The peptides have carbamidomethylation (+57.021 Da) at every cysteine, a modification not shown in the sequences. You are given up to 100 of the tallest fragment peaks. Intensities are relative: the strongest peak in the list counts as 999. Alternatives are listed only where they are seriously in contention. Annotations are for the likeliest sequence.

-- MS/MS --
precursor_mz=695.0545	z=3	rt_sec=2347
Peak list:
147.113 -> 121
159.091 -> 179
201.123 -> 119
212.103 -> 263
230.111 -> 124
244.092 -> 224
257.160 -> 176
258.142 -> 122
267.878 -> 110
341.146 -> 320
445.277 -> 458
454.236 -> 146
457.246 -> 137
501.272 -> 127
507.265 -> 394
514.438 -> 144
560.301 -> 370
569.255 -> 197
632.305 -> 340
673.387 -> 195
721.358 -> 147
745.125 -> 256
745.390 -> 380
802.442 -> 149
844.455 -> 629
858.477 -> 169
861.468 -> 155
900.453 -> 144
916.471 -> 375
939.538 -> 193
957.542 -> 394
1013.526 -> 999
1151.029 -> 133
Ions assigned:
ion	m/z
y1 +K	147.113
y4 +GLQ	445.277
y5 +D	560.301
y6 +I	673.387
y8 +NE	916.471
y9 +P	1013.526
y9^2	507.265
b5	501.272
b6 +M	632.305
b7 +I	745.390
b8 +V	844.455
b9 +L	957.542
y2-H2O	257.160
y2-NH3	258.142
b9-H2O	939.538
LS internal	201.123
PN internal	212.103
NE internal	244.092
PNE internal	341.146
PNEID internal	569.255
Putative IDs:
  GKDLSMIVLLPNEIDGLQK: confident, 99%
Chemical formula: C92H159N23O29S
Theoretical neutral mass: 2082.1395 Da
Mass error: +1.1 ppm
Matched intensity: 76%
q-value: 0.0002

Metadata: Cleaved with trypsin. Instrument: Q Exactive HF, HCD.